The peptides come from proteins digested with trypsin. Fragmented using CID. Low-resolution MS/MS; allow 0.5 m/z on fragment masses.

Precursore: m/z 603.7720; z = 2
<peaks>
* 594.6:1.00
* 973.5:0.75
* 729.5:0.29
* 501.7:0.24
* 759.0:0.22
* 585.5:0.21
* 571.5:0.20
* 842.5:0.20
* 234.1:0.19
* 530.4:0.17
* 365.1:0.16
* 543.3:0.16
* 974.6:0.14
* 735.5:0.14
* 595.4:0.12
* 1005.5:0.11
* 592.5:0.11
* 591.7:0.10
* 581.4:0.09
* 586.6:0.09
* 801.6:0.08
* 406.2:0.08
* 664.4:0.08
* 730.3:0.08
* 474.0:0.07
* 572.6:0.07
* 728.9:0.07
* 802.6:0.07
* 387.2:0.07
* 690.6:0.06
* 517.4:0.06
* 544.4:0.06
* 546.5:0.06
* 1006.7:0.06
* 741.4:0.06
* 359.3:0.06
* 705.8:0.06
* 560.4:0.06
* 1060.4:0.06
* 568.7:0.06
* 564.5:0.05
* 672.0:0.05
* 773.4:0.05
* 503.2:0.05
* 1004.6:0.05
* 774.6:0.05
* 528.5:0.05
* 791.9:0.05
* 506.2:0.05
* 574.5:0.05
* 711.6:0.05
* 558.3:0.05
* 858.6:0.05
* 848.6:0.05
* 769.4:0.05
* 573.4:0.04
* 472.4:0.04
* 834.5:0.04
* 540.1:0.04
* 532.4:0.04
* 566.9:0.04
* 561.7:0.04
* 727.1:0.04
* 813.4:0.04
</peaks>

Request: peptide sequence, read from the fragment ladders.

Taking the precursor at m/z 603.7720 with its charge of 2+, we get a neutral mass of 1205.529 Da.

The y-ion series, read from the C-terminus, with a start of 19.018 (water plus a proton):
y2 234.1: +215.1 = a gap that fits K/Q + S, or N + T (order open)
y4 406.2: +172.1 = a gap that fits A + T, or D + G (order open)
y5 543.3: +137.1 = H
y6 729.5: +186.2 = W
y7 842.5: +113.0 = L/I
Remaining mass between the last y ion and MH+: 364.0 = a stretch that the mass alone does not identify

b ladder, read from the N-terminal end, beginning with a proton (1.007):
b? 365.1: +364.1 = a stretch that the mass alone does not identify
b? 664.4: +299.3 = a gap that fits L/I + W (order open)
b? 801.6: +137.2 = H
b? 858.6: +57.0 = G
b? 973.5: +114.9 = D
b? 1060.4: +86.9 = S
Taking water and the last b ion from MH+ leaves 128.1 = K/Q

These singly charged ions give only part of the sequence: [gap 364.1]LWHGDS(K/Q). I and L are not distinguished.

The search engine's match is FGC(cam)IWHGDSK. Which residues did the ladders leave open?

364.1 Da is FGC(cam), whose residues add up to 364.121.
The whole peptide comes to 1205.529 Da, against 1205.529 measured.

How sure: high
Peaks accounted for:
ion	m/z
y2+	234.1
y4+	406.2
y5+	543.3
y6+	729.5
y7+	842.5
y8++	501.7
y9++	530.4
b3+	365.1
b5+	664.4
b6+	801.6
b7+	858.6
b8+	973.5
b9+	1060.4
a6+	773.4
precursor-H2O++	594.6
y5+ isotope	544.4
y6+ isotope	730.3
b8+ isotope	974.6